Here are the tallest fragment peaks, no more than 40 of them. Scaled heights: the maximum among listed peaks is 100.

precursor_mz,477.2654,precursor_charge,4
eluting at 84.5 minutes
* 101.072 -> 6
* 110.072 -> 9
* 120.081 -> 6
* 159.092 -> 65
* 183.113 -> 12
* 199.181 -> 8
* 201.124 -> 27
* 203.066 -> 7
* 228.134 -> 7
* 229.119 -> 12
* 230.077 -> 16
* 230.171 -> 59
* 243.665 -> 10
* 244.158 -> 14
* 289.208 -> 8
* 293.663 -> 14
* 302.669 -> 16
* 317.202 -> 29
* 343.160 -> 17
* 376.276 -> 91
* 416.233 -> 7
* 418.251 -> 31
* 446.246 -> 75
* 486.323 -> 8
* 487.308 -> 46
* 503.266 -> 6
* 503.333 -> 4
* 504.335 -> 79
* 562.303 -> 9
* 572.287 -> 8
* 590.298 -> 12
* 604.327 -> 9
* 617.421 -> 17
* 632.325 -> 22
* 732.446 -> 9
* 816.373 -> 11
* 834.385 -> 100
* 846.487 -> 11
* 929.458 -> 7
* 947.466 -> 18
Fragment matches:
834.385	b5
376.276	y1
504.335	y2
446.246	b2
159.092	W immonium
230.171	intact tag
487.308	y2-17
418.251	a2
317.202	b1
201.124	internal DL-28
632.325	b3
947.466	b6
617.421	y3
343.160	internal LND
230.077	internal ND
244.158	y2-17^2+
229.119	internal DL
816.373	b5-18
846.487	y5
604.327	a3
732.446	y4
289.208	a1
486.323	y2-18
228.134	internal LN
203.066	internal SD
929.458	b6-18
101.072	Q immonium
Proposed sequence: [+229.1629]-SEWSDLLNDLQK[+229.1629]
Confidence: almost certain, 99%
Mods: a TMT 6/10/11-plex tag on the N-terminus and a TMT 6/10/11-plex tag on K12
Calculated monoisotopic mass: 1905.0249 Da
Mass error: +4.0 ppm
Explained intensity: 87%
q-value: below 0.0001
Species: Mus musculus

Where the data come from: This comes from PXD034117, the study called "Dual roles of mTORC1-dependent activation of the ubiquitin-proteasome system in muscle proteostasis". Sample source (organism): Mus musculus. The sample: material: skeletal muscle. Cleaved with trypsin. Instrument = Q Exactive HF.